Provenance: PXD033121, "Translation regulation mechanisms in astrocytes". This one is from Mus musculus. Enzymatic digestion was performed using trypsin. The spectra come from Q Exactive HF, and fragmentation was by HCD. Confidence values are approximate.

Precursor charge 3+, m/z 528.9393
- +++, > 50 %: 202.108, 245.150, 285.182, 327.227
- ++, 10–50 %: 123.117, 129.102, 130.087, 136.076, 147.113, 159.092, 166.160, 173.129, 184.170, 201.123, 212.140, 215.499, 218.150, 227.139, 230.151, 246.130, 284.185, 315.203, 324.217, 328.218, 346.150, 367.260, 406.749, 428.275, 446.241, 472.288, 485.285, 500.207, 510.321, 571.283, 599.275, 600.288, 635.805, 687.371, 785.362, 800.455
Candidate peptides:
1. (ac)-RGDEVWIEKDPAK (confidence 0.65)
2. anything else (confidence 0.35)
Neutral mass: 1583.796 Da
Identified fragments: 129.102 -> y1-H2O, 130.087 -> y1-NH3, 147.113 -> y1, 159.092 -> immonium W, 201.123 -> y2-NH3, 218.150 -> y2, 315.203 -> y3, 500.207 -> b4, 571.283 -> a5, 599.275 -> b5, 635.805 -> b10²⁺, 687.371 -> y6, 785.362 -> b6, 800.455 -> y7